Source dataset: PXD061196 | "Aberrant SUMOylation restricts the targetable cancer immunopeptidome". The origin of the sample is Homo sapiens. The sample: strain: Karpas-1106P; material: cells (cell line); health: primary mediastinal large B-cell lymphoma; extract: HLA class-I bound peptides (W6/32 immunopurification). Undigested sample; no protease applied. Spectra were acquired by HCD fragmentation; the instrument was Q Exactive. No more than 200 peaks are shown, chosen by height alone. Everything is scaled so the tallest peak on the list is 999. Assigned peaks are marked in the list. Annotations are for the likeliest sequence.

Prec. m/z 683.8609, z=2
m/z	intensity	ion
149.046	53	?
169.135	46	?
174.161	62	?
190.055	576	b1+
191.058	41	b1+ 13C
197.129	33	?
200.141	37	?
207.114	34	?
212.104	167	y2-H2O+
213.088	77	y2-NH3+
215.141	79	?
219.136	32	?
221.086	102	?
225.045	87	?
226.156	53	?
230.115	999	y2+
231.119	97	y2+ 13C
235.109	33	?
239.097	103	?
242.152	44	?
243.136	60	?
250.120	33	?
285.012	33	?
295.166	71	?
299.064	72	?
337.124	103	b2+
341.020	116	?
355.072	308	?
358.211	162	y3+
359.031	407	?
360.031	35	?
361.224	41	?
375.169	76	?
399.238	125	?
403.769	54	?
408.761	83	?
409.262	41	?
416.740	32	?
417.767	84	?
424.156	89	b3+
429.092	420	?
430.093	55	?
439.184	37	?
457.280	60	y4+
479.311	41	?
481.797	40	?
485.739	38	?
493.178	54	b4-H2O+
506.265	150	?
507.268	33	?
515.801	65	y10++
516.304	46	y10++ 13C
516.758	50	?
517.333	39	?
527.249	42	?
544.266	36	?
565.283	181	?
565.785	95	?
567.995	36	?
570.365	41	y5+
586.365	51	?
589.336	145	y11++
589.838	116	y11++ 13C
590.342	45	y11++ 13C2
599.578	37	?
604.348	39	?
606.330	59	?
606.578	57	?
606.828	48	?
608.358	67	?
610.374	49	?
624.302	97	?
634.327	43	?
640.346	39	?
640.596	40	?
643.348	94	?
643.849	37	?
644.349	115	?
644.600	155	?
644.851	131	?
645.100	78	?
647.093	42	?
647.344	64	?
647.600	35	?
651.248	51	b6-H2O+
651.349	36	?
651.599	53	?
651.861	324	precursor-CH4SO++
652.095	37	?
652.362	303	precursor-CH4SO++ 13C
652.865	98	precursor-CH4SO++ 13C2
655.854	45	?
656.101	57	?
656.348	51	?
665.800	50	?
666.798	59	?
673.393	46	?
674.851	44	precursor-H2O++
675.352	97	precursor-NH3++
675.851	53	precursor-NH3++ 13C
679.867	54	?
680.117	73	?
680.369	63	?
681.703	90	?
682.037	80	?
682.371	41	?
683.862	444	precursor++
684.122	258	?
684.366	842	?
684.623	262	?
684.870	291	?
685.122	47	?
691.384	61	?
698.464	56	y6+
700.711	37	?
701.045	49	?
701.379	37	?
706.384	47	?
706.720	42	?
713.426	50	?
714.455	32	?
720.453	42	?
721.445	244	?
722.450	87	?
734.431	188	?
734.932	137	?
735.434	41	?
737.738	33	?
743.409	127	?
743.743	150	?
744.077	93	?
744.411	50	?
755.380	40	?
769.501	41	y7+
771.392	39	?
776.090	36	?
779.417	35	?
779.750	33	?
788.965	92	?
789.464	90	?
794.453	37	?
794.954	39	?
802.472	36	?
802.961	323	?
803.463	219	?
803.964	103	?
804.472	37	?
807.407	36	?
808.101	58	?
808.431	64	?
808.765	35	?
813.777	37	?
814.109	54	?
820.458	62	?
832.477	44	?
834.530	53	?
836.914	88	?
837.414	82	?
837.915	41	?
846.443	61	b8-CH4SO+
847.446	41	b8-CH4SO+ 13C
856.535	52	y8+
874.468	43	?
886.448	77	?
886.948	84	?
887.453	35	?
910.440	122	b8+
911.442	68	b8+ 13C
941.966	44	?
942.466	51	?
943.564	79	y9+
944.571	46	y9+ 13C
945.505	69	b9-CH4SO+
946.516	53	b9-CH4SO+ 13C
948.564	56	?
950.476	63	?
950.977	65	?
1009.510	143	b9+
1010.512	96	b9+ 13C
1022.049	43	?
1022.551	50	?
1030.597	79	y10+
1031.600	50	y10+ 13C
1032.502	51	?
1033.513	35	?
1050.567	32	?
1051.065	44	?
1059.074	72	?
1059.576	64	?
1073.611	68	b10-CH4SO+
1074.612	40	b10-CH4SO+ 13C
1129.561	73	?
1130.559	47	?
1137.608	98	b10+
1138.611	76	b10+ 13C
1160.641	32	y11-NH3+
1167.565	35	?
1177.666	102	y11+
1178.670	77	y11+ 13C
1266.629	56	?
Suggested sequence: (ac)-M(ox)FSSSAKIVKPN
Chance of being right: 99%
PTMs: acetylation on the N-terminus and oxidation on M1 | Calculated mass: 1365.6962 Da | Precursor error: +8.0 ppm | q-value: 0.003 | Organism: Homo sapiens | Measured neutral mass: 1365.707 Da